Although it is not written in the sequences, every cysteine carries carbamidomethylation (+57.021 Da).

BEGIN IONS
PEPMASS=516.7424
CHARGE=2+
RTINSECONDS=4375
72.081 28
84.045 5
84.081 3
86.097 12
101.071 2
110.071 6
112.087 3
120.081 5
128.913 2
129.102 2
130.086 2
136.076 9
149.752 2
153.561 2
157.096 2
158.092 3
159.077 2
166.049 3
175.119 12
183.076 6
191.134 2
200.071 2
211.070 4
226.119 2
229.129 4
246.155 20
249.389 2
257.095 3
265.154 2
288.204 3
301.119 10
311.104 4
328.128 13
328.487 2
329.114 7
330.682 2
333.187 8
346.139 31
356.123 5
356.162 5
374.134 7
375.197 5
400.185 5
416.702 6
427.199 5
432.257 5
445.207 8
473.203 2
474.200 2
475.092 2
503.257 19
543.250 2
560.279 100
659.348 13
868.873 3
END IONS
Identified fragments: 175.119 is y1 +R; 375.197 is y3 +AE; 560.279 is y5 +QG; 659.348 is y6 +V; 374.134 is b3 +PM[Oxidation]E; 473.203 is b4 +V; 158.092 is y1-NH3; 543.250 is y5-NH3; 356.123 is b3-H2O; 346.139 is a3; 72.081 is imm V; 84.045 is imm E-H2O; 101.071 is imm Q; 112.087 is imm R-NH3
ID: PM[Oxidation]EVQGAER
Estimated probability: 0.90
Chemical formula: C41H69N13O16S; Error: -0.3 ppm; Matched intensity: 51%; Protein: Large proline-rich protein BAG6 (BAG6, P46379); Protein positions: 954-962; Taxon: Homo sapiens; Neutral mass: 1031.470 Da; Specificity: one end was not made by the enzyme; Stretches of unproven order: P1-E3, Q5-G6, A7-E8

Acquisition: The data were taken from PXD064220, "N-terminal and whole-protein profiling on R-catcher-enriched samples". Taxonomy: Homo sapiens. Sample details: material: cell line lysate, R-catcher-enriched proteins; treatment: R-catcher pull-down (N-terminal arginylation binder); extract: whole-protein tryptic digest, high-pH RPLC fractionated; fraction: high-pH fraction 08. Digestion enzyme: trypsin. Mass spectrometer Q Exactive, fragmentation HCD.